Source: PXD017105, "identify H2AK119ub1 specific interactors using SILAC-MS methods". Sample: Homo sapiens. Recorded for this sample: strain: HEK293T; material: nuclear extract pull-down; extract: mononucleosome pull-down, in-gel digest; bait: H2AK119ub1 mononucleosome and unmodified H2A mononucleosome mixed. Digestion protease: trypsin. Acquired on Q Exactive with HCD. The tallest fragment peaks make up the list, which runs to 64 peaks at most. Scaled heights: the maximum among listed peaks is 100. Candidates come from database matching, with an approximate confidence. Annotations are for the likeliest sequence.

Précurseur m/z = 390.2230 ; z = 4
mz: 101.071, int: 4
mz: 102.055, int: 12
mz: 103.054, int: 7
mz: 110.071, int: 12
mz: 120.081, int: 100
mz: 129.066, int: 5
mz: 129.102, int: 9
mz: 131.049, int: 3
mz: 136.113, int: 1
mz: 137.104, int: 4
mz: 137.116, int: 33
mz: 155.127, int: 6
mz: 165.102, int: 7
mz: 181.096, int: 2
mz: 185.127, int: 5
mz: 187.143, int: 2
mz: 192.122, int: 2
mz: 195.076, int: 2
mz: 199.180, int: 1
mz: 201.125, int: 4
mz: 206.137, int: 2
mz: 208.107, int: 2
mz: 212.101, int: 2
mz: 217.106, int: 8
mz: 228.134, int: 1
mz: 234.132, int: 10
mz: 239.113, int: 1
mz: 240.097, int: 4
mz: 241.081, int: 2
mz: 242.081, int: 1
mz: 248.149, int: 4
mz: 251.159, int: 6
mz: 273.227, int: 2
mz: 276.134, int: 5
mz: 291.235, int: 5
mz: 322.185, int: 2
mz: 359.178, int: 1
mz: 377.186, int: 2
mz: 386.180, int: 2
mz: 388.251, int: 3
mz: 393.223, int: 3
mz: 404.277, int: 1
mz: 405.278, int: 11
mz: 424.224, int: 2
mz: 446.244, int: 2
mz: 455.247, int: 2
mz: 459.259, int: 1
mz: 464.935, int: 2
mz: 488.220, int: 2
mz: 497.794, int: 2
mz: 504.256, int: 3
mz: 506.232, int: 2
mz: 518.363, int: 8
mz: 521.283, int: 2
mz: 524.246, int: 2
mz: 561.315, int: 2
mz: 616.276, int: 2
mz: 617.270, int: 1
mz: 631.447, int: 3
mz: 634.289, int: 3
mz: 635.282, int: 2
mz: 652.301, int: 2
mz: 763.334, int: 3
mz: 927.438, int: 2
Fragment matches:
155.127 y1+ +K(+8)
291.235 y2+ +K(+8)
405.278 y3+ +N
518.363 y4+ +I
631.447 y5+ +L
276.134 b2+ +FQ
137.116 y1-H2O+
273.227 y2-H2O+
388.251 y3-NH3+
386.180 b3-H2O+
228.134 int IN
251.159 int NK(+8)
524.246 int EK(+8)EE
101.071 imm. Q
102.055 imm. E
120.081 imm. F
Proposed sequence: FQQEK(+8)EELINK(+8)K(+8), 0.90
Elemental formula: C50[13C]18H112N12[15N]6O22; Precursor error: +0.3 ppm; Bond coverage: 6 of 11; From protein: DNA repair protein RAD50 (RAD50, Q92878); Protein's organism: Homo sapiens; Observed mass: 1556.863 Da